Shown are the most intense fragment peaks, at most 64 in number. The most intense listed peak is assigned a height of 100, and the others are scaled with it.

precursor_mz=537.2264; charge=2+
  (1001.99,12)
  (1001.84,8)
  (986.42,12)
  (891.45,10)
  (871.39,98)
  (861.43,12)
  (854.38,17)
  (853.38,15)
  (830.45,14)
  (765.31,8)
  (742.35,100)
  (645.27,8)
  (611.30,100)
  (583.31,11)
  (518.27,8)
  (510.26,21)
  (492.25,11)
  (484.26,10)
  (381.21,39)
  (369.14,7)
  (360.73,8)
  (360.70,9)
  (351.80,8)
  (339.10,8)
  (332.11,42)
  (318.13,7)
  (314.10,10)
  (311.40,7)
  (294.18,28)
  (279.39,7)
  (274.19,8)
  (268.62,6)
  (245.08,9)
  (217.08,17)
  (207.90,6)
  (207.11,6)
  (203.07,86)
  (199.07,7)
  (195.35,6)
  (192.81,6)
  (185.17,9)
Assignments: 294.18 [y2], 381.21 [y3], 510.26 [y4], 611.30 [y5], 742.35 [y6], 871.39 [y7], 986.42 [y8], 203.07 [b2], 332.11 [b3], 492.25 [y4-H2O], 853.38 [y7-H2O], 314.10 [b3-H2O], 199.07 [ES-H2O internal], 217.08 [ES internal], 245.08 [DE internal], 318.13 [TES internal]
Possible peptides:
1. SDEMTESFK [almost certain]
PTMs: none; Calculated monoisotopic mass: 1072.4383 Da; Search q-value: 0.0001; Order not fixed by the main ion series: F8-K9

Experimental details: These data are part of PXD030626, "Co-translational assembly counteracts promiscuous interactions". Sample: Saccharomyces cerevisiae. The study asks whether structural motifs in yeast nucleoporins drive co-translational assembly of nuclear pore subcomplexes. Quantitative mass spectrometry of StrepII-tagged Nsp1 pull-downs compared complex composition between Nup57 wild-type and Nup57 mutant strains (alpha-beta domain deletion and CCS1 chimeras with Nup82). Sample conditions: material: affinity pull-down eluate. Cleavage enzyme: trypsin. The spectra were recorded on Orbitrap Fusion Lumos. Fragments with a clear isotope pattern were recalculated as singly charged ions.